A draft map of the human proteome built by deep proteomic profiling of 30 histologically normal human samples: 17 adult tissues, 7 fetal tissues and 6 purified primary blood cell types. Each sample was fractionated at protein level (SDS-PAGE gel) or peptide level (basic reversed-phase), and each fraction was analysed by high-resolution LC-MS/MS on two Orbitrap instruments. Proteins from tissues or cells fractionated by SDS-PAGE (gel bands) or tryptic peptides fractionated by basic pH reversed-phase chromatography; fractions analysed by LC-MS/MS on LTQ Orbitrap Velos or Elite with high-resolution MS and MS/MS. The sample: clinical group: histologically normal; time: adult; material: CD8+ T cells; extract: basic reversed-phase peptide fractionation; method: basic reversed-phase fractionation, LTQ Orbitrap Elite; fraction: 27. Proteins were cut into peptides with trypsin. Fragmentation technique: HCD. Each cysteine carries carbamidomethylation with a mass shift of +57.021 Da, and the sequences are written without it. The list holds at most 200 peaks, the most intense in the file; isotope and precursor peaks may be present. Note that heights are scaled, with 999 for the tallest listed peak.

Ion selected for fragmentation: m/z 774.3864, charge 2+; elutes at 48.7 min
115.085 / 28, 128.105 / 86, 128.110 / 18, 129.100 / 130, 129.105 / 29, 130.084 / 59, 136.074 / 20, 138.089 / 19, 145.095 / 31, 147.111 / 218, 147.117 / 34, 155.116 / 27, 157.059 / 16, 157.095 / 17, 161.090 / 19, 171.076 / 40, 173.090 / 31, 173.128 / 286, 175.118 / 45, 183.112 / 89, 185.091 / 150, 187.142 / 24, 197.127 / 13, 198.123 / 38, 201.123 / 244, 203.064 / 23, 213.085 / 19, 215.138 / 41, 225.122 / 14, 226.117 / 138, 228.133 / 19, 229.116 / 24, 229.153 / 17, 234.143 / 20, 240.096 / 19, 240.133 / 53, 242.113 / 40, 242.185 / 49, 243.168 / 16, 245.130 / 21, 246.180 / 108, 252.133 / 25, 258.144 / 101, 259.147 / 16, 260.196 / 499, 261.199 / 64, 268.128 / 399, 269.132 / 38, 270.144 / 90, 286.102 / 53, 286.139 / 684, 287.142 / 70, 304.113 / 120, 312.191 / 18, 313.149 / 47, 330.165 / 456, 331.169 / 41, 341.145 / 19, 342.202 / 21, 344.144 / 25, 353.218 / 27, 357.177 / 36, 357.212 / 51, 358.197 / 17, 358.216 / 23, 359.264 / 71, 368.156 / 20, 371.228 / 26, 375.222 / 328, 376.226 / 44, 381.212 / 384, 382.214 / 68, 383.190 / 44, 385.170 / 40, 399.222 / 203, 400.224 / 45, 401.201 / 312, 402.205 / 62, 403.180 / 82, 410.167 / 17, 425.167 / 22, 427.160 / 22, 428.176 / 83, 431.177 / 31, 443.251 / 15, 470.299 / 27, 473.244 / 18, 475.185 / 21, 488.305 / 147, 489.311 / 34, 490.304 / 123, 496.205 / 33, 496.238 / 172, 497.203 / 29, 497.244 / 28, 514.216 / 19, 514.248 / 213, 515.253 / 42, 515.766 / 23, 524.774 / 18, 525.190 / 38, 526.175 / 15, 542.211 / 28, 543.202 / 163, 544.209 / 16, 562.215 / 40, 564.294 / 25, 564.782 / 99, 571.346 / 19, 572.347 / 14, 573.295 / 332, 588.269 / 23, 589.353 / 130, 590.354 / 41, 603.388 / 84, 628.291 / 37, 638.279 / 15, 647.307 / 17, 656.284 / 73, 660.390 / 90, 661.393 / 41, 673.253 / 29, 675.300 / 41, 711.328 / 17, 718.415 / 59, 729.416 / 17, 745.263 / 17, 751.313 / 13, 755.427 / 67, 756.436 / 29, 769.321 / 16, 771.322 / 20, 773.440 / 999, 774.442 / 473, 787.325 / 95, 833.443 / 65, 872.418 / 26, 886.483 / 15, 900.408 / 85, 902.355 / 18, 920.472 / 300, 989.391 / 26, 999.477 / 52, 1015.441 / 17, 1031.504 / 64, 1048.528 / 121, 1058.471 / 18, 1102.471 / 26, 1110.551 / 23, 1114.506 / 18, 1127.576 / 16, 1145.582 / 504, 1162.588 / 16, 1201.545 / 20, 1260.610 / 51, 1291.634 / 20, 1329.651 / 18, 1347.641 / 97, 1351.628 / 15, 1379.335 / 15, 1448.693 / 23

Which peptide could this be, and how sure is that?
VTSDPQSN[Deamidated]DIMLVK (99%)

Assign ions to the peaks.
{"147.111": "y1+", "246.180": "y2+", "359.264": "y3+", "490.304": "y4+", "603.388": "y5+", "718.415": "y6+", "833.443": "y7+", "920.472": "y8+", "1048.528": "y9+", "524.774": "y9++", "1145.582": "y10+", "573.295": "y10++", "1260.610": "y11+", "1347.641": "y12+", "1448.693": "y13+", "201.123": "b2+", "403.180": "b4+", "628.291": "b6+", "129.100": "y1-H2O+", "130.084": "y1-NH3+", "229.153": "y2-NH3+", "1031.504": "y9-NH3+", "515.766": "y9-H2O++", "1127.576": "y10-H2O+", "564.294": "y10-H2O++", "564.782": "y10-NH3++", "183.112": "b2-H2O+", "270.144": "b3-H2O+", "385.170": "b4-H2O+", "173.128": "a2+", "286.102": "TSD-H2O internal", "304.113": "TSD internal", "313.149": "PQS internal", "341.145": "DPQ internal", "344.144": "N[Deamidated]DI internal", "358.216": "IML internal", "428.176": "SDPQ internal", "431.177": "SN[Deamidated]DI internal", "473.244": "DIML internal", "475.185": "N[Deamidated]DIM internal", "543.202": "PQSN[Deamidated]D internal", "656.284": "PQSN[Deamidated]DI internal", "544.209": "PQSN[Deamidated]D internal isotope"}

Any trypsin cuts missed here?
No, none.

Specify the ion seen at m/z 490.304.
Ion y4+ is the peak at m/z 490.304: the last 4 residues (MLVK), charge 1+.

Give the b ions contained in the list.
b2, b4 and b6.

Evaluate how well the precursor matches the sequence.
The theoretical value, m/z 774.3847, yields a relative error of +2.2 ppm.